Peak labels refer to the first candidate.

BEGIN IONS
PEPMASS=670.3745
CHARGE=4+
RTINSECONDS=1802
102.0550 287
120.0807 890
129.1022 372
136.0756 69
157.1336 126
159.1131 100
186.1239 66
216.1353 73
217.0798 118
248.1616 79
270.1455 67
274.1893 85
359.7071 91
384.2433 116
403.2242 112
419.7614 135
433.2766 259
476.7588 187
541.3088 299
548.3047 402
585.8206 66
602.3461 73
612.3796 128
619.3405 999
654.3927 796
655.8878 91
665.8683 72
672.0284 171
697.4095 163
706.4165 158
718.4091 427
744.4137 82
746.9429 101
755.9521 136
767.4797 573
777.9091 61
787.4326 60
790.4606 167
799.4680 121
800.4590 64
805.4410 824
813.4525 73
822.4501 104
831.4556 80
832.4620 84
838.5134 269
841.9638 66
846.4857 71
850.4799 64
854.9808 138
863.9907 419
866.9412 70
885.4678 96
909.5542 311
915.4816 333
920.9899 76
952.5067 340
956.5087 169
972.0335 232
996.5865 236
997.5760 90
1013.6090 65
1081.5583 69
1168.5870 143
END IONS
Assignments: y2 +TK at 248.1616; y4 +GK at 433.2766; y5 +D at 548.3047; y6 +A at 619.3405; y7 +V at 718.4091; y7^2+ at 359.7071; y8 +S at 805.4410; y8^2+ at 403.2242; y9 +F at 952.5067; y9^2+ at 476.7588; y10 +E at 1081.5583; y11 +S at 1168.5870; y15^2+ at 777.9091; y17^2+ +SK at 885.4678; y18^2+ +A at 920.9899; y19^2+ +A at 956.5087; b5 at 541.3088; b6 +L at 654.3927; b7 +I at 767.4797; b7^2+ at 384.2433; b8 +A at 838.5134; b8^2+ at 419.7614; b9 +A at 909.5542; b10 +S at 996.5865; b12^2+ +KV at 612.3796; b13^2+ +S at 655.8878; b14^2+ +T at 706.4165; b15^2+ +V at 755.9521; b16^2+ +S at 799.4680; b17^2+ +E at 863.9907; y1-H2O at 129.1022; y8-H2O at 787.4326; b2-NH3^2+ at 120.0807; b14-H2O^2+ at 697.4095; b15-H2O^2+ at 746.9429; b16-H2O^2+ at 790.4606; b17-H2O^2+ at 854.9808; b19-H2O^2+ at 972.0335; prec-H2O^4+ at 665.8683; int GK at 186.1239; int SK at 216.1353; imm. E at 102.0550
Best match: RVLGDLIAASKVSTVSEFSVADGKTK
Assignment confidence: 99%
Molecular formula: C117H200N32O39 | Theoretical neutral mass: 2677.4650 Da | Intensity explained: 84% | Bonds covered: 19 of 25 | Species: Akkermansia muciniphila | Observed mass: 2677.469 Da | Residues the ladder does not order: R1-D5, G23-K24, T25-K26

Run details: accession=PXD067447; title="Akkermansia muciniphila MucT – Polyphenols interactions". The sample comes from Akkermansia muciniphila ATCC BAA-835. Recorded for this sample: strain: MucT (ATCC BAA-835); material: cells; medium: basal medium; treatment: vehicle control; time: 12 h. The enzyme used for digestion was trypsin. These are HCD spectra acquired on Orbitrap Exploris 480.